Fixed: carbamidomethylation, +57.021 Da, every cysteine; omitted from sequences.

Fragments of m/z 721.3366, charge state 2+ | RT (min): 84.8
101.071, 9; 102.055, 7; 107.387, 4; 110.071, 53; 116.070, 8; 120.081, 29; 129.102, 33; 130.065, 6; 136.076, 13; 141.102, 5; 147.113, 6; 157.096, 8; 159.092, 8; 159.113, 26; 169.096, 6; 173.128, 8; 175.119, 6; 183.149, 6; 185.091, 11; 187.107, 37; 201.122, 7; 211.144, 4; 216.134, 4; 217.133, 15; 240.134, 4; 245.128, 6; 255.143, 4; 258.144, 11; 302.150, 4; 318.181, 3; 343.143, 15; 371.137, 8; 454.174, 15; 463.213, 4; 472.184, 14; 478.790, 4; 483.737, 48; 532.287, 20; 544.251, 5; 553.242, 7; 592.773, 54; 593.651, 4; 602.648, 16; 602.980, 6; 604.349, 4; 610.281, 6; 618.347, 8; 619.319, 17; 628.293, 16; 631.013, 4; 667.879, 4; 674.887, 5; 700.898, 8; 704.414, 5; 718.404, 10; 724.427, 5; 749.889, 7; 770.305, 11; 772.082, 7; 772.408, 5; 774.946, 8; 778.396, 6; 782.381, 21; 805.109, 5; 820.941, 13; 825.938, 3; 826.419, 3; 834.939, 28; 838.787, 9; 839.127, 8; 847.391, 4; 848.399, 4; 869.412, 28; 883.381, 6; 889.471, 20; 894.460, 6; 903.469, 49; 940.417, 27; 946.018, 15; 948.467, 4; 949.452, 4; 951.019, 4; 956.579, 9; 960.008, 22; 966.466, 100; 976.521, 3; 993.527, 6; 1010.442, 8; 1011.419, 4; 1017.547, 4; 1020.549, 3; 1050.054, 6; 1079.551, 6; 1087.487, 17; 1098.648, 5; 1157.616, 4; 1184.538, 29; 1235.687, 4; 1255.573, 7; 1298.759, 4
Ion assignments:
- 147.113: y1
- 463.213: y4
- 610.281: y5
- 770.305: y6
- 940.417: y8
- 1087.487: y9
- 544.251: y9++
- 1184.538: y10
- 592.773: y10++
- 1255.573: y11
- 628.293: y11++
- 187.107: b2
- 258.144: b3
- 129.102: y1-H2O
- 169.096: b2-H2O
- 240.134: b3-H2O
- 159.113: a2
- 302.150: int(PFG)
- 318.181: int(FGL)
- 120.081: imm(F)
Possible peptides:
1. SVAPFGLCFNSN[Deamidated]K (confidence 45%)
2. SVAPFGLCFN[Deamidated]SNK (confidence 45%)
The fragments leave the site open.
Neutral mass: 1440.659 Da

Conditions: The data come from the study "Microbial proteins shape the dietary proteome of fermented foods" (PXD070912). Experimental condition: material: tempeh; extract: SDS lysate, S-Trap tryptic peptides. The digest was prepared with trypsin. MS instrument: Orbitrap Exploris 480 | fragmentation: HCD.